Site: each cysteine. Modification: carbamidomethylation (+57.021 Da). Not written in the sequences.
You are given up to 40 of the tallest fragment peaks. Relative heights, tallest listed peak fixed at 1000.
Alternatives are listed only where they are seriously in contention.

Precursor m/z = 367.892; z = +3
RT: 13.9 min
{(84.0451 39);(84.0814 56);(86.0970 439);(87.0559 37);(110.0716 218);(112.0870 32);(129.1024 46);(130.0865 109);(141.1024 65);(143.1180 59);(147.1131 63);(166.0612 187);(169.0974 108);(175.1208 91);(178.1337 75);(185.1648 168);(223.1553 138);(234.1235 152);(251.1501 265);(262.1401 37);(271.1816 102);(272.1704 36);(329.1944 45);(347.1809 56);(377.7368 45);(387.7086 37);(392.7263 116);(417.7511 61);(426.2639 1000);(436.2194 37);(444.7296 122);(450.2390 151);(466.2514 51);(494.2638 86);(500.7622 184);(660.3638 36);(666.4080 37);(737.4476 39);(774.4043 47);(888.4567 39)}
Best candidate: LHPAVVRPGR
Est. probability: 0.90
Formula: C49H84N18O11
Calculated monoisotopic mass: 1100.6567 Da
Matched intensity: 55%
Bonds covered: 4 of 9
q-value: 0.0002
Species: Frankia alni
Neutral mass: 1100.654 Da
Interpreted peaks:
immonium L/I 86.0970
immonium H 110.0716
immonium R-NH3 112.0870
internal PA-CO 141.1024
internal PA 169.0974
y1 175.1208
a2 223.1553
b2 251.1501
y3 329.1944
y7(2+) 377.7368
y8-NH3(2+) 417.7511
y8(2+) 426.2639
y6-NH3 666.4080
y7-NH3 737.4476

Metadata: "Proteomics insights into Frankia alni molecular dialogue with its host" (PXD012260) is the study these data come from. The sample originates from Frankia alni ACN14a. Sample details: strain: ACN14a. The proteins underwent trypsin digestion. The measurements were made on Q Exactive.